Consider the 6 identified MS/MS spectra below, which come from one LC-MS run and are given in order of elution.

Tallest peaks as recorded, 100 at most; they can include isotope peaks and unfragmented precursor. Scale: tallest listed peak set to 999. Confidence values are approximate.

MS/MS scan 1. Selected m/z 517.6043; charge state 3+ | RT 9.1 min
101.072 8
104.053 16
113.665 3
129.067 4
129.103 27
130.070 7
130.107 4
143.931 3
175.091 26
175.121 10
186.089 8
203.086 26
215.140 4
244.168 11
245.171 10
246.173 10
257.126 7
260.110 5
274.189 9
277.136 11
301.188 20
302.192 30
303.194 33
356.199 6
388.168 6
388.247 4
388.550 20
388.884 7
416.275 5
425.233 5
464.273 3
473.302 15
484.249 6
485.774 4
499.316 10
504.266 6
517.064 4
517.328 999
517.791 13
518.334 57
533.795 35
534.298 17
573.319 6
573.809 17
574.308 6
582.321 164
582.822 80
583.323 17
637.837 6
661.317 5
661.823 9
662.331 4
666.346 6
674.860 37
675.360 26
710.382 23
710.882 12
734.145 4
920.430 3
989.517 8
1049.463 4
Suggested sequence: MAGQPPAAAAAPEGRR (prob. 90%)
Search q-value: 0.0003
Measured neutral mass: 1549.791 Da
Ions assigned:
- 101.072: imm(Q)
- 104.053: imm(M)
- 129.067: internal-AG
- 175.091: a2
- 175.121: y1
- 186.089: internal-GQ
- 203.086: b2
- 257.126: internal-AGQ
- 260.110: b3
- 388.168: b4
- 388.247: y3
- 533.795: y11²⁺
- 534.298: y11²⁺+i
- 573.319: y12-H2O²⁺
- 573.809: y12-NH3²⁺
- 574.308: y12-NH3²⁺+i
- 582.321: y12²⁺
- 582.822: y12²⁺+i
- 583.323: y12²⁺+2i
- 637.837: y13-NH3²⁺
- 666.346: y14-NH3²⁺
- 674.860: y14²⁺
- 675.360: y14²⁺+i
- 710.382: y15²⁺
- 710.882: y15²⁺+i
- 920.430: b11-NH3

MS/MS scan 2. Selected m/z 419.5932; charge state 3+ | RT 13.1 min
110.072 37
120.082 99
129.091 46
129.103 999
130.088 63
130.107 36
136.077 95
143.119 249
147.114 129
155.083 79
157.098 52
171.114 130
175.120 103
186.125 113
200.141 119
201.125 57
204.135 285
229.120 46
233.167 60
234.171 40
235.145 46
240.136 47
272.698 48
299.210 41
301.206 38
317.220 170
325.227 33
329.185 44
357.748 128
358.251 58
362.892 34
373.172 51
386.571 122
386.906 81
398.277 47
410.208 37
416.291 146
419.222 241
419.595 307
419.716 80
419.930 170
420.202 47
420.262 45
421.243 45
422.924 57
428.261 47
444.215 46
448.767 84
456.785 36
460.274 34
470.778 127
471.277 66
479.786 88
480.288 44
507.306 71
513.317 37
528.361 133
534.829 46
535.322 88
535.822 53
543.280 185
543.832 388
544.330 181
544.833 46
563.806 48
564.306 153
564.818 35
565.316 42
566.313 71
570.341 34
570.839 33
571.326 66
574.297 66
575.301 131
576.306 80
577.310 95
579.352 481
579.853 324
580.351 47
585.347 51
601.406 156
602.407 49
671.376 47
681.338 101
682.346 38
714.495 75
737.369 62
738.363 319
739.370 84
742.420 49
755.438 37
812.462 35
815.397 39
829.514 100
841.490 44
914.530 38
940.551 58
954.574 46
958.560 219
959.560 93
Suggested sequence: VAKEDLGKVIGK (prob. 99%)
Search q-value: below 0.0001
Measured neutral mass: 1255.758 Da
Ions assigned:
- 129.103: y1-H2O
- 130.088: y1-NH3
- 130.107: y1-H2O+i
- 143.119: a2
- 147.114: y1
- 171.114: b2
- 186.125: y2-H2O
- 200.141: internal-AK
- 201.125: internal-DL-CO
- 204.135: y2
- 229.120: internal-DL
- 272.698: y5²⁺
- 299.210: b3
- 301.206: y6²⁺
- 317.220: y3
- 329.185: internal-AKE
- 357.748: y7²⁺
- 358.251: y7²⁺+i
- 362.892: y10³⁺
- 373.172: internal-KED
- 386.571: y11³⁺
- 386.906: y11³⁺+i
- 398.277: y4-H2O
- 416.291: y4
- 419.595: p³⁺
- 419.930: p³⁺+i
- 420.262: p³⁺+2i
- 421.243: b8²⁺
- 444.215: internal-AKED
- 470.778: b9²⁺
- 471.277: b9²⁺+i
- 479.786: y9²⁺
- 480.288: y9²⁺+i
- 534.829: y10-H2O²⁺
- 535.322: y10-NH3²⁺
- 535.822: y10-NH3²⁺+i
- 543.280: b5
- 543.832: y10²⁺
- 544.330: y10²⁺+i
- 544.833: y10²⁺+2i
- 570.341: y11-H2O²⁺
- 570.839: y11-H2O²⁺+i
- 579.352: y11²⁺
- 579.853: y11²⁺+i
- 580.351: y11²⁺+2i
- 601.406: y6
- 602.407: y6+i
- 714.495: y7
- 829.514: y8
- 841.490: b8
- 940.551: b9
- 958.560: y9
- 959.560: y9+i

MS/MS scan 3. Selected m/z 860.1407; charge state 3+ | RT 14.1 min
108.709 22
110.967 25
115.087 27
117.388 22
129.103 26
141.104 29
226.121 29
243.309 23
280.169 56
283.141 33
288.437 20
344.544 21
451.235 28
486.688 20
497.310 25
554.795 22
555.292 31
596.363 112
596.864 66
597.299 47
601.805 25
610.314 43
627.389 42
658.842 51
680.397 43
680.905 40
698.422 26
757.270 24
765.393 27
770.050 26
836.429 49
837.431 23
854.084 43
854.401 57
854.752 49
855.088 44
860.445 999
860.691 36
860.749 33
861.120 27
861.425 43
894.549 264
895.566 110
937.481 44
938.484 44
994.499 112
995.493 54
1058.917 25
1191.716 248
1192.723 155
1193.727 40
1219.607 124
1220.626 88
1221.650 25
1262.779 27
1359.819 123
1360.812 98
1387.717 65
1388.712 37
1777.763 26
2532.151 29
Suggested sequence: KPDANAPAATGPQPAPTVPVAPTGPKK (prob. 90%)
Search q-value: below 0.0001
Measured neutral mass: 2577.400 Da
Ions assigned:
- 129.103: y1-H2O
- 226.121: internal-PQ
- 283.141: internal-NAP
- 497.310: y10²⁺
- 596.363: y12²⁺
- 596.864: y12²⁺+i
- 597.299: b6
- 601.805: b13-NH3²⁺
- 610.314: b13²⁺
- 627.389: y6
- 658.842: b14²⁺
- 680.397: y14²⁺
- 680.905: y14²⁺+i
- 698.422: y7
- 765.393: b8
- 836.429: b9
- 837.431: b9+i
- 894.549: y9
- 937.481: b10
- 938.484: b10+i
- 994.499: b11
- 1191.716: y12
- 1192.723: y12+i
- 1193.727: y12+2i
- 1219.607: b13
- 1262.779: y13
- 1359.819: y14
- 1360.812: y14+i
- 1387.717: b15
- 1388.712: b15+i

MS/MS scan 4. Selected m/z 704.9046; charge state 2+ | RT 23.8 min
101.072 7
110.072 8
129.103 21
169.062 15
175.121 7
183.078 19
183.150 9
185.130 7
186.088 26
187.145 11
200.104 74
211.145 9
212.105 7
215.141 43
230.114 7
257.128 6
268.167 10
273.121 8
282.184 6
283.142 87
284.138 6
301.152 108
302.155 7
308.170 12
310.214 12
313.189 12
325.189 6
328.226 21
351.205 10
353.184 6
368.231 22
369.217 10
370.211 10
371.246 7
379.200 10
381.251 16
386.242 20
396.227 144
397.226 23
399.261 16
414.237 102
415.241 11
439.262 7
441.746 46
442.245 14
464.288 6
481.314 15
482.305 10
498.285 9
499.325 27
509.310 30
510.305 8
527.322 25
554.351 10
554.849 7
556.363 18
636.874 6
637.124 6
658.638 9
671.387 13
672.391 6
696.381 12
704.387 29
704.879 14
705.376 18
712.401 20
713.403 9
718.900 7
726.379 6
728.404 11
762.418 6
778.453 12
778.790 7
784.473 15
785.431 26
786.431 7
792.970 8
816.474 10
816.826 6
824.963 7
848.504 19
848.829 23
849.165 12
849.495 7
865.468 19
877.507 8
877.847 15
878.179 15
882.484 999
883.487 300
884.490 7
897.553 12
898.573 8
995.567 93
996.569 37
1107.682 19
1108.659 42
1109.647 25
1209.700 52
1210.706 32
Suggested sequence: AQTLIPGGVNSPVR (prob. 99%)
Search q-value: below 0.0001
Measured neutral mass: 1407.795 Da
Ions assigned:
- 101.072: imm(Q)
- 175.121: y1
- 183.078: b2-NH3
- 183.150: internal-IP-CO
- 187.145: internal-TL-CO
- 200.104: b2
- 211.145: internal-IP
- 212.105: internal-PGG
- 215.141: internal-TL
- 230.114: internal-QT
- 268.167: internal-IPG
- 283.142: b3-H2O
- 301.152: b3
- 302.155: b3+i
- 310.214: internal-TLI-H2O
- 325.189: internal-IPGG
- 328.226: internal-TLI
- 371.246: y3
- 381.251: internal-LIPG
- 386.242: a4
- 396.227: b4-H2O
- 414.237: b4
- 415.241: b4+i
- 441.746: y9²⁺
- 442.245: y9²⁺+i
- 498.285: y10²⁺
- 499.325: a5
- 509.310: b5-H2O
- 527.322: b5
- 671.387: y6
- 672.391: y6+i
- 728.404: y7
- 785.431: y8
- 786.431: y8+i
- 882.484: y9
- 883.487: y9+i
- 884.490: y9+2i
- 995.567: y10
- 996.569: y10+i
- 1108.659: y11
- 1209.700: y12
- 1210.706: y12+i

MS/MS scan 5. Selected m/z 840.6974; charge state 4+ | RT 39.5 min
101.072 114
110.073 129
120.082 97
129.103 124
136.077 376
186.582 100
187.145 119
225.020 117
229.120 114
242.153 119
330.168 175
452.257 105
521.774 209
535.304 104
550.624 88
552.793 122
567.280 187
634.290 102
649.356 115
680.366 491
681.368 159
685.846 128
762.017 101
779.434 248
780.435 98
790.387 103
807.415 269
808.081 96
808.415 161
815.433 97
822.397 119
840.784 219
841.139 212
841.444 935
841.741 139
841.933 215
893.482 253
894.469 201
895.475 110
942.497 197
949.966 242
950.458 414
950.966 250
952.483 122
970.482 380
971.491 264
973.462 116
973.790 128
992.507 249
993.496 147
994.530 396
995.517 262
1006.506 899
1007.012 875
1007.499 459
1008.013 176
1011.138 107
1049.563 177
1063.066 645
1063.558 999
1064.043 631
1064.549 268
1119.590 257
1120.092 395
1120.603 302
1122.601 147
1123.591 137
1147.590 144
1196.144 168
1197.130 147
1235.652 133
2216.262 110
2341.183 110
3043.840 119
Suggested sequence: VGGIHANSAYPADFIRDNLLIQTNVIDAAYK (prob. 90%)
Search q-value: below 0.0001
Measured neutral mass: 3358.760 Da
Ions assigned:
- 101.072: imm(Q)
- 110.073: imm(H)
- 120.082: imm(F)
- 129.103: a2
- 136.077: imm(Y)
- 229.120: internal-ID
- 242.153: internal-IQ
- 452.257: y4
- 535.304: b6
- 552.793: y10-H2O²⁺
- 567.280: y5
- 649.356: b7
- 680.366: y6
- 681.368: y6+i
- 779.434: y7
- 780.435: y7+i
- 790.387: b9-NH3
- 807.415: b9
- 808.415: b9+i
- 893.482: y8
- 942.497: y25³⁺
- 949.966: b18²⁺
- 952.483: b10-H2O
- 970.482: b10
- 971.491: b10+i
- 994.530: y9
- 1006.506: b19²⁺
- 1007.012: b19²⁺+i
- 1049.563: y28³⁺
- 1063.066: b20²⁺
- 1063.558: b20²⁺+i
- 1119.590: b21²⁺
- 1120.092: b21²⁺+i
- 1120.603: b21²⁺+2i
- 1122.601: y10
- 1235.652: y11

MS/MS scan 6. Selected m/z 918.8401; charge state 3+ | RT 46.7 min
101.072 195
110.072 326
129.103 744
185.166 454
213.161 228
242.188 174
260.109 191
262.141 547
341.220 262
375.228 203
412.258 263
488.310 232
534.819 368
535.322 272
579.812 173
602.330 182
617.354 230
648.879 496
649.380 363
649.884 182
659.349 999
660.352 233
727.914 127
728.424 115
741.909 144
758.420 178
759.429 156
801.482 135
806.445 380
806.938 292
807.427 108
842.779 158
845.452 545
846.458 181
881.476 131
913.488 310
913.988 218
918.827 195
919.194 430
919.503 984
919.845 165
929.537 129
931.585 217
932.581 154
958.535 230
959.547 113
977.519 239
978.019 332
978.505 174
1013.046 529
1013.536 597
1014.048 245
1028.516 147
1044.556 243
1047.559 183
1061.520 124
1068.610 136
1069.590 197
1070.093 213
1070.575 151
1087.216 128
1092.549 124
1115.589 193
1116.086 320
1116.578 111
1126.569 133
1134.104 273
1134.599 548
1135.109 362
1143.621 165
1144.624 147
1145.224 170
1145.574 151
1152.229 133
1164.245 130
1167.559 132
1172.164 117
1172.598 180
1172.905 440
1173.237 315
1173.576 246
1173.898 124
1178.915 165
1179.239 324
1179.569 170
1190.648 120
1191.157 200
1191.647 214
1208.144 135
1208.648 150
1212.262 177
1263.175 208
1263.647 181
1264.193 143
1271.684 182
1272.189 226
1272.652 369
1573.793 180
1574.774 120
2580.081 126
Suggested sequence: IVQALHGIVHLDWEVDQALELLKD (prob. 99%)
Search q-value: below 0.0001
Measured neutral mass: 2753.498 Da
Ions assigned:
- 101.072: imm(Q)
- 110.072: imm(H)
- 185.166: a2
- 213.161: b2
- 242.188: internal-LK
- 262.141: y2
- 341.220: b3
- 375.228: y3
- 412.258: b4
- 488.310: y4
- 534.819: b10²⁺
- 535.322: b10²⁺+i
- 617.354: y5
- 648.879: b12²⁺
- 649.380: b12²⁺+i
- 649.884: b12²⁺+2i
- 741.909: b13²⁺
- 801.482: y7
- 806.445: b14²⁺
- 913.488: b16²⁺
- 913.988: b16²⁺+i
- 929.537: y8
- 931.585: b9
- 932.581: b9+i
- 977.519: b17²⁺
- 978.019: b17²⁺+i
- 1013.046: b18²⁺
- 1044.556: y9
- 1068.610: b10
- 1069.590: b19²⁺
- 1070.093: b19²⁺+i
- 1115.589: y19²⁺
- 1116.086: y19²⁺+i
- 1134.104: b20²⁺
- 1134.599: b20²⁺+i
- 1135.109: b20²⁺+2i
- 1143.621: y10
- 1144.624: y10+i
- 1190.648: b21²⁺
- 1191.157: b21²⁺+i
- 1263.175: y22-NH3²⁺
- 1271.684: y22²⁺
- 1272.189: y22²⁺+i
- 1272.652: y11
- 1573.793: y13

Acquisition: Label-free proteomics of sulfate-reducing bacteria grown on different alcohols as electron donors, with lactate as a non-alcohol control, to identify the alcohol dehydrogenases and aldehyde oxidoreductases used. Desulfofundulus kuznetsovii TPOSR was grown on methanol, ethanol, propanediols, butanol, pentanol and heptanol, with and without cobalt and vitamin B12. Desulfofundulus australicum and Solidesulfovibrio carbinolicus were grown on methanol, ethanol and lactate, in biological triplicates. Conditions of this sample: material: cells; genotype: wild type; treatment: electron donor: ethanol; dose: 20 mM; medium: sulfate basal medium with cobalt and vitamin B12; time: mid-exponential phase. The proteins had been digested by trypsin. For these measurements the instrument was Orbitrap Exploris 480 and fragmentation was done by HCD.